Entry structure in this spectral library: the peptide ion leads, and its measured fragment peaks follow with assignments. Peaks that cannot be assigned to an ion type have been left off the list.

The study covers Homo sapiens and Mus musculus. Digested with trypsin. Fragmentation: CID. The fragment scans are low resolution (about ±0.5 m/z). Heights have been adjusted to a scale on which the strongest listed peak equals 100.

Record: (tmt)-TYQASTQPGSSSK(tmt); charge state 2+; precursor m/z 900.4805
-----
376.35,2 y1
476.37,2 b2-H2O
494.11,7 b2
550.18,9 y3
594.41,3 a3
622.36,15 b3
623.39,6 b3 iso1
693.27,12 b4
773.44,4 y6-H2O
780.34,11 b5
791.59,100 y6
863.42,6 b6-H2O
881.40,6 b6
891.64,18 precursor-H2O^2
919.32,6 y7
991.50,7 b7-H2O
1009.43,46 b7
1010.46,15 b7 iso1
1020.56,9 y8
1107.38,21 y9
1108.55,4 y9 iso1
1161.54,3 y10-NH3
1178.53,9 y10
1179.47,6 y10 iso1
1337.55,3 b11
-----
Assignment confidence: almost certain, 99%